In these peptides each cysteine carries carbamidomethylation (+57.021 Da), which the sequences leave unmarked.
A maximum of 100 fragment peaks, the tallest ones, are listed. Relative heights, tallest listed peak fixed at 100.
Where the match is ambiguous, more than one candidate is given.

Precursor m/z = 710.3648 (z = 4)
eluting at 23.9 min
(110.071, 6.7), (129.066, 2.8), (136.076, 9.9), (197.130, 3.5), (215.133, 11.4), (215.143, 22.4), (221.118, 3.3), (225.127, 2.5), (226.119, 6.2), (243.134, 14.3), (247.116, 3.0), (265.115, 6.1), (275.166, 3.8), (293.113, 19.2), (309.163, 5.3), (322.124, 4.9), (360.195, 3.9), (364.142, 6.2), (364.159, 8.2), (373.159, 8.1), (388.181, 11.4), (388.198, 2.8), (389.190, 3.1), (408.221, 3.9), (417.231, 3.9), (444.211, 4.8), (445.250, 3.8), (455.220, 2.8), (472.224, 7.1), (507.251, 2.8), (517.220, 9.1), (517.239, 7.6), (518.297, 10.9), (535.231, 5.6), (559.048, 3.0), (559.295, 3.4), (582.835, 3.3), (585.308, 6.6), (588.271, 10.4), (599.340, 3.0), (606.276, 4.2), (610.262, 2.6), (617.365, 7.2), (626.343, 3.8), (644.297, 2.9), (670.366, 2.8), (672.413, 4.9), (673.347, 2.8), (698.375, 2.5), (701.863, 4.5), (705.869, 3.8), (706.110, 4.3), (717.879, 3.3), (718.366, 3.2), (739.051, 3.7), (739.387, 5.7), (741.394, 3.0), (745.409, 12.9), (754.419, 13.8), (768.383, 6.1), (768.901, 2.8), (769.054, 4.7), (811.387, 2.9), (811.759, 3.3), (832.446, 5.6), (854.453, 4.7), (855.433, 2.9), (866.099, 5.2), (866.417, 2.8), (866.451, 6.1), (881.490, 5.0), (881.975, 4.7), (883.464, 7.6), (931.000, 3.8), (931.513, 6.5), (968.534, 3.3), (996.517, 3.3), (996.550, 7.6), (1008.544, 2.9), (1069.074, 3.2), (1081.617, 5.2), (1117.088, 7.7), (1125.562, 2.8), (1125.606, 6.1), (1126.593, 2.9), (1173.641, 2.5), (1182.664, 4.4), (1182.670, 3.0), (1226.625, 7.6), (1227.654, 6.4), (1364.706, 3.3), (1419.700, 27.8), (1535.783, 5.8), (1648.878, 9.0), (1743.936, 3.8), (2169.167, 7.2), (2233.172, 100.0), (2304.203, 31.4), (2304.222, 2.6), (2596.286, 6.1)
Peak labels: 518.297 is y(4), 617.365 is y(5), 754.419 is y(6), 883.464 is y(7), 996.550 is y(8), 1125.606 is y(9), 1226.625 is y(10), 717.879 is y(12)^2, 1535.783 is y(13), 768.383 is y(13)^2, 1648.878 is y(14), 881.490 is y(15)^2, 931.000 is y(16)^2, 2233.172 is y(20), 1117.088 is y(20)^2, 2304.203 is y(21), 811.759 is y(22)^3, 2596.286 is y(23), 866.099 is y(23)^3, 243.134 is b(2), 535.231 is b(4), 606.276 is b(5), 599.340 is y(5)-18, 866.451 is y(7)-17, 673.347 is y(11)-18^2, 1743.936 is y(15)-18, 2169.167 is y(20)-64, 225.127 is b(2)-18, 388.181 is b(3)-18, 517.239 is b(4)-18, 588.271 is b(5)-18, 215.143 is a(2), 705.869 is precursor-18^4, 706.110 is precursor-17^4, 129.066 is int. GA, 226.119 is int. APG, 293.113 is int. YE, 360.195 is int. M[+15.9949]VL, 472.224 is int. PGAM[+15.9949]V, 585.308 is int. PGAM[+15.9949]VL, 110.071 is Imm-H, 136.076 is Imm-Y
Ranked matches: {"EIYEAPGAM[+15.9949]VLITAHTELEHVTLER": "confident, 99%"}
Calculated monoisotopic mass: 2837.4269 Da
Intensity explained: 60%
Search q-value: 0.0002

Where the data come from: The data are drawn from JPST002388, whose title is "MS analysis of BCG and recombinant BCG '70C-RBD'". The peptides result from digestion with trypsin. The measurements were made on TripleTOF 5600.